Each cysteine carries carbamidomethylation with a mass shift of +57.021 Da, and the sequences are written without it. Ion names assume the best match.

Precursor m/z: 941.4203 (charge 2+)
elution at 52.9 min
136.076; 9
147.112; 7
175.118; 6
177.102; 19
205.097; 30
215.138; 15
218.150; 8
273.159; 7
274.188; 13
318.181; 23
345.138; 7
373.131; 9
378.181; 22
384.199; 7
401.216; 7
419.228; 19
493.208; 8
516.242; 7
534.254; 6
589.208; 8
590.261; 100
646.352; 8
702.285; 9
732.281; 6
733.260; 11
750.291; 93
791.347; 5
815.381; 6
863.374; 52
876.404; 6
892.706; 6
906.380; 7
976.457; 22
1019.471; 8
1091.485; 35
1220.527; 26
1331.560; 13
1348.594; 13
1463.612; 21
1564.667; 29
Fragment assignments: 147.112 -> y1 | 218.150 -> y2 | 378.181 -> y3 | 493.208 -> y4 | 590.261 -> y5 | 750.291 -> y6 | 863.374 -> y7 | 976.457 -> y8 | 1091.485 -> y9 | 1220.527 -> y10 | 1348.594 -> y11 | 1463.612 -> y12 | 1564.667 -> y13 | 205.097 -> b2 | 318.181 -> b3 | 419.228 -> b4 | 534.254 -> b5 | 906.380 -> b8 | 1019.471 -> b9 | 732.281 -> y6-H2O | 733.260 -> y6-NH3 | 1331.560 -> y11-NH3 | 401.216 -> b4-H2O | 516.242 -> b5-H2O | 177.102 -> a2 | 215.138 -> int IT | 345.138 -> int TDQ
Likeliest peptide: GFITDQEDIICPDCAK
Match confidence: confident
Modifications: only the fixed ones; Calculated monoisotopic mass: 1880.8285 Da; Error: -1.3 ppm; Intensity explained: 86%; Protein match: Four and a half LIM domains protein 2 (PSYICH_LOCUS9701, A0A9P0GF47)

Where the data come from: The origin of the sample is Psylliodes chrysocephalus. The sample: material: whole body, adult females (pool of 4). Proteins were digested with trypsin. These are HCD spectra acquired on Q Exactive.